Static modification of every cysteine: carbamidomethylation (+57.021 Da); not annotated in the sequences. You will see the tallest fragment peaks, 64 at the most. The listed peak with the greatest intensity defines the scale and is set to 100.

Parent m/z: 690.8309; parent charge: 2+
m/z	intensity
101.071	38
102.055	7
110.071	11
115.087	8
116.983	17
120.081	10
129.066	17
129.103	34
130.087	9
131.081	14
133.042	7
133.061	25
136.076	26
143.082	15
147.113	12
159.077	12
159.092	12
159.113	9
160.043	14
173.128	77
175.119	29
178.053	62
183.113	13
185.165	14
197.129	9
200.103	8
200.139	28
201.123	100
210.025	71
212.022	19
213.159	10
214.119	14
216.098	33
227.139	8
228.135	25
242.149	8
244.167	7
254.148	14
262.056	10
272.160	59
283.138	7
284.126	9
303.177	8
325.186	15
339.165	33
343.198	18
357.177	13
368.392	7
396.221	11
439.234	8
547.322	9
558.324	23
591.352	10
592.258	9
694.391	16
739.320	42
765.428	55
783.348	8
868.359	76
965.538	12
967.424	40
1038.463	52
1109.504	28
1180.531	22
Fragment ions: {"175.12": "y1", "303.18": "y2", "592.26": "y4", "739.32": "y5", "868.36": "y6", "967.42": "y7", "1038.46": "y8", "1109.50": "y9", "1180.53": "y10", "201.12": "b2", "272.16": "b3", "343.20": "b4", "183.11": "b2-H2O", "254.15": "b3-H2O", "325.19": "b4-H2O", "396.22": "b5-H2O", "173.13": "a2", "244.17": "a3", "115.09": "int. AA-CO", "143.08": "int. AA", "214.12": "int. AAA", "242.15": "int. AAV", "101.07": "immonium Q", "102.06": "immonium E", "120.08": "immonium F", "133.04": "immonium C(cam)"}
Peptide matches:
1. SLAAAVEFCEQR	almost certain
PTMs: only the fixed ones; Calculated mass: 1379.6503 Da; Precursor error: -2.2 ppm; Share of listed intensity explained: 50%; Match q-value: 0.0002; Precursor neutral mass: 1379.647 Da; Order not fixed by the main ion series: S1-L2, C9-E10

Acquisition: Peptides were generated by digestion with trypsin. Recorded on Orbitrap Fusion. Charge deconvolution was applied to those fragments whose charge was readable.